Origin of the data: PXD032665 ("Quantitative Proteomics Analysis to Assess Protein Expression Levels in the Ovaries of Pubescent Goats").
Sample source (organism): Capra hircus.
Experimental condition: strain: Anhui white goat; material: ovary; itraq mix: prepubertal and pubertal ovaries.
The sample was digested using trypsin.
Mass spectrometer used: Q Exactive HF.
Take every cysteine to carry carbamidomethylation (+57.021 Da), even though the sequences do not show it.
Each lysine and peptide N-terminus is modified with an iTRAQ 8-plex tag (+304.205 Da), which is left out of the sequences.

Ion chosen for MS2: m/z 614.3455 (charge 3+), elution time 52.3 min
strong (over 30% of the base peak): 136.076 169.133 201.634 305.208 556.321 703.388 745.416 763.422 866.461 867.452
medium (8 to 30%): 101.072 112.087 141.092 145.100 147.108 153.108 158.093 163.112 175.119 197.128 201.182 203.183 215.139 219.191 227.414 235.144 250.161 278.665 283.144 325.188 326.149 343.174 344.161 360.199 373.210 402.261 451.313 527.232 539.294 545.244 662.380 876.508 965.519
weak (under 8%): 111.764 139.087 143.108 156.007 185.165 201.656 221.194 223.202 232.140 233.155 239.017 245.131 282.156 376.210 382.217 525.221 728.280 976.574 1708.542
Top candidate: PPYTIVYFPVQGR
Certainty: confident, 99%
Alternative assignments: -
Elemental formula: C82[13C]7H133N20[15N]O21 | Precursor mass error: -2.4 ppm | Share of listed intensity explained: 55% | Bonds covered: 10 of 12 | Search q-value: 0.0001
Ions assigned: immonium Q = 101.072; immonium R-NH3 = 112.087; immonium Y = 136.076; y1-NH3 = 158.093; internal PV-CO = 169.133; y1 = 175.119; internal PV = 197.128; internal TI = 215.139; y2 = 232.140; internal FP = 245.131; y5(2+) = 278.665; internal PVQ = 325.188; y3-NH3 = 343.174; y3 = 360.199; b1 = 402.261; y5-NH3 = 539.294; y5 = 556.321; b3 = 662.380; y6 = 703.388; b4-H2O = 745.416; b4 = 763.422; y7 = 866.461; b5 = 876.508; y8 = 965.519